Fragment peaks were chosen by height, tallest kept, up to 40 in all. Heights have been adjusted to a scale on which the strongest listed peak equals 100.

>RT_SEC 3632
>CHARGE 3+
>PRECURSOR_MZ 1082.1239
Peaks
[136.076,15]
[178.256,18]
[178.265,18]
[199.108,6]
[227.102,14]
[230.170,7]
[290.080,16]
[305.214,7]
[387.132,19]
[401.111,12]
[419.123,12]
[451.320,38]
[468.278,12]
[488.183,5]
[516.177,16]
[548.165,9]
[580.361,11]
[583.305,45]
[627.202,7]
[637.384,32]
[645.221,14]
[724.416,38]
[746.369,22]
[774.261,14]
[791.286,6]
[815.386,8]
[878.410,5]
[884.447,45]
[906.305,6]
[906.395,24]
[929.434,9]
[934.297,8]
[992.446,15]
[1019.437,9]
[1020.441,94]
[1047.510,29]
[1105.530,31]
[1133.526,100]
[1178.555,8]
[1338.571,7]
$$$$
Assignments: y1 at 451.320 | y2 at 580.361 | y3 at 637.384 | y4 at 724.416 | y5 at 884.447 | y6 at 1047.510 | y7 at 1178.555 | y8 at 1338.571 | b1 at 468.278 | b2 at 583.305 | b3 at 746.369 | b4 at 906.395 | b5 at 1020.441 | b6 at 1133.526 | a5 at 992.446 | a6 at 1105.530 | internal PE-CO at 199.108 | internal PE at 227.102 | internal EC[Carbamidomethyl] at 290.080 | internal PEC[Carbamidomethyl] at 387.132 | internal EC[Carbamidomethyl]E-H2O at 401.111 | internal EC[Carbamidomethyl]E at 419.123 | internal PEC[Carbamidomethyl]E at 516.177 | internal EC[Carbamidomethyl]EE at 548.165 | internal PEC[Carbamidomethyl]EE at 645.221 | internal PEC[Carbamidomethyl]EEE at 774.261 | imm Y at 136.076 | tag ion at 305.214
Best candidate: [TMTpro]-YDYC[Carbamidomethyl]NIPEC[Carbamidomethyl]EEEC[Carbamidomethyl]MYC[Carbamidomethyl]SGEK[TMTpro], probability 99%
Modifications: a TMTpro tag on the N-terminus, carbamidomethylation on C4, carbamidomethylation on C9, carbamidomethylation on C13, carbamidomethylation on C16 and a TMTpro tag on K20
Share of listed intensity explained: 87%
Cleavages seen: 14 of 19
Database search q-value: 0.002
From protein: Plasminogen (Plg, P20918)
Protein positions: 173-192
Protein's organism: Mus musculus
Stretches of unproven order: P7-E12

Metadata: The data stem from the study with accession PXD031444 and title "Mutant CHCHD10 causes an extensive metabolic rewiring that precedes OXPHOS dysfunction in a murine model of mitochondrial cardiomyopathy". Species: Mus musculus. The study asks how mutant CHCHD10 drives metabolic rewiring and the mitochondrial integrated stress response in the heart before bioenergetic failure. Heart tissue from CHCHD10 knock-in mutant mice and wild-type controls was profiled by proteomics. Conditions of this sample: material: heart. Peptides were generated by digestion with trypsin. Instrument: Orbitrap Fusion Lumos, HCD.